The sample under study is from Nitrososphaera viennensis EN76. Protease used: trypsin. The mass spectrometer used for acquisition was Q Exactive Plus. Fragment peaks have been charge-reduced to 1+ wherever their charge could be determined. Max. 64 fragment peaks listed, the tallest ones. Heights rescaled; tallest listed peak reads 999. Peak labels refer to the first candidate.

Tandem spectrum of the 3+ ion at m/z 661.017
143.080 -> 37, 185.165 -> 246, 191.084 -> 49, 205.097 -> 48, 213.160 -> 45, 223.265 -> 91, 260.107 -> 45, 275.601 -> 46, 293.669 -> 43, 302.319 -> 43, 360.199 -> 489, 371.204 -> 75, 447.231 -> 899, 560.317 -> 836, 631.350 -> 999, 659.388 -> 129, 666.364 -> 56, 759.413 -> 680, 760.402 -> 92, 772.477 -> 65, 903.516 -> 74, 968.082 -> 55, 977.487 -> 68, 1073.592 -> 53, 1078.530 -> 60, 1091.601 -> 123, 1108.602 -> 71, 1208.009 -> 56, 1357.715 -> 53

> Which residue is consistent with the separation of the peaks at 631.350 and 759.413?
The separation is 128.063, consistent with glutamine (Q) at residue mass 128.059.

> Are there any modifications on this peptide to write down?
No, none to report.

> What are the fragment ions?
360.199,y4
447.231,y5
631.350,y7
759.413,y8
977.487,y10
1078.530,y11
205.097,b2
560.317,b5
659.388,b6
772.477,b7
903.516,b8
1091.601,b10
371.204,y8-H2O 2+
1073.592,b10-H2O
185.165,int. VI-CO
213.160,int. VI
260.107,int. MQ

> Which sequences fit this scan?
FGINKVIMTSMQALSGAGR
Match probability: 0.99
Lower-ranked matches: none

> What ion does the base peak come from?
Ion y7 is the peak at m/z 631.350: the last 7 residues (ALSGAGR), charge 1+.